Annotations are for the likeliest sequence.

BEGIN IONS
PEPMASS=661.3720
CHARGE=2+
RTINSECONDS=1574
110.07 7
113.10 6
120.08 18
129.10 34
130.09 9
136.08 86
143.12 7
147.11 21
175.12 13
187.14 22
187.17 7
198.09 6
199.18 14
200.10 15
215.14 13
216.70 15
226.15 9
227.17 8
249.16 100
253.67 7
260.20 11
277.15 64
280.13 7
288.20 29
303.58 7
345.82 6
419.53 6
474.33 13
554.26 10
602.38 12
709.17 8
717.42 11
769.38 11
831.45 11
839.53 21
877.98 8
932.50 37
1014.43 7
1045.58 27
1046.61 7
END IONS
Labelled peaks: 147.11 y1 | 260.20 y2 | 474.33 y4 | 602.38 y6 | 831.45 y8 | 932.50 y9 | 1045.58 y10 | 277.15 b2 | 129.10 y1-H2O | 130.09 y1-NH3 | 249.16 a2 | 187.14 internal-IT-CO | 199.18 internal-IL-CO | 215.14 internal-IT | 227.17 internal-IL | 136.08 Imm-Y
Proposed sequence: IYITNDGATILK (firm, 99%)
Formula: C60H100N14O19
Precursor error: +0.4 ppm
Intensity explained: 66%
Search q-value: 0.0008
Protein: Uncharacterized protein (H312_00333, A0A059F525)
Location: 53-64
Neutral mass: 1320.729 Da
Stretches of unproven order: I1-Y2, N5-D6, G7-A8, T9-I10

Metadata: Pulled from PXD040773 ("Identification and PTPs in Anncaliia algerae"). Biological source: Anncaliia algerae. The sample: material: purified polar tubes from germinated spores; extract: total extract: 2.5% SDS with 100 mM DTT. Proteins were subjected to digestion with trypsin. Run on Q Exactive HF, fragmented with HCD.